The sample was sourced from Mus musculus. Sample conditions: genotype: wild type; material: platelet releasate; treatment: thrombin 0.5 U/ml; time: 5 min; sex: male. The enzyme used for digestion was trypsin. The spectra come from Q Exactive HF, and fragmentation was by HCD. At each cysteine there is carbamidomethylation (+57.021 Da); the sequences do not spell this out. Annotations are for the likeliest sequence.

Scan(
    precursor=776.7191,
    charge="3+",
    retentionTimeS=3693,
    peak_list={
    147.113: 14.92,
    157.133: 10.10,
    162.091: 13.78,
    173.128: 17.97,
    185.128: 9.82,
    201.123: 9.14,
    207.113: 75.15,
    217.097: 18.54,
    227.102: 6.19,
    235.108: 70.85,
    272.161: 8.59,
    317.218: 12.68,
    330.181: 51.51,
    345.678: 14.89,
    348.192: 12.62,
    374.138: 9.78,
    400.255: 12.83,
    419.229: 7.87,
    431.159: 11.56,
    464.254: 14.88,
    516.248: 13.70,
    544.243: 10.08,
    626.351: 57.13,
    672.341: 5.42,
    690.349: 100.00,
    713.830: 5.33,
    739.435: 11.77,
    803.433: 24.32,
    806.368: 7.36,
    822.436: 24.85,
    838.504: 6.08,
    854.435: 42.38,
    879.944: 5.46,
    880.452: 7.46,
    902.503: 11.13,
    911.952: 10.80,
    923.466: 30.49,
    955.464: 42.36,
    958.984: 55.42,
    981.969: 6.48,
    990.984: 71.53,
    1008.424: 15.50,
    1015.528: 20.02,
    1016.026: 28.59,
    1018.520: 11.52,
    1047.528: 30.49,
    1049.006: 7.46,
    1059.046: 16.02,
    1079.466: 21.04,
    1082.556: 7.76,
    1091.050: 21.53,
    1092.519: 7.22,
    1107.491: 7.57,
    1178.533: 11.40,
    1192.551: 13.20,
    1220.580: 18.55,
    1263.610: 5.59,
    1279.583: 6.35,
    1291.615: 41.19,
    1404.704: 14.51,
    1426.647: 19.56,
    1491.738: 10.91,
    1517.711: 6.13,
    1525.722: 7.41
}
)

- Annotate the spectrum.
  147.113 (y1), 317.218 (y3), 464.254 (y4), 690.349 (y6), 345.678 (y6^2), 803.433 (y7), 902.503 (y8), 854.435 (y14^2), 911.952 (y15^2), 955.464 (y16^2), 990.984 (y17^2), 1047.528 (y18^2), 1091.050 (y19^2), 235.108 (b2), 348.192 (b3), 419.229 (b4), 1426.647 (b12), 713.830 (b12^2), 1525.722 (b13), 400.255 (y4-CH4SO), 626.351 (y6-CH4SO), 672.341 (y6-H2O), 739.435 (y7-CH4SO), 838.504 (y8-CH4SO), 822.436 (y14-CH4SO^2), 879.944 (y15-CH4SO^2), 923.466 (y16-CH4SO^2), 958.984 (y17-CH4SO^2), 981.969 (y17-H2O^2), 1015.528 (y18-CH4SO^2), 1059.046 (y19-CH4SO^2), 217.097 (b2-H2O), 330.181 (b3-H2O), 207.113 (a2), 157.133 (internal IA-CO), 173.128 (internal SI-CO), 185.128 (internal IA), 201.123 (internal SI), 227.102 (internal PE), 272.161 (internal SIA), 374.138 (internal PEM(ox)), 431.159 (internal PEM(ox)G), 544.243 (internal PEM(ox)GI), 880.452 (y15-CH4SO^2+i), 1016.026 (y18-CH4SO^2+i)

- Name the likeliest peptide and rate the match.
  FSIASDYRLEEDVLPEM(ox)GIK (near certain, 99%)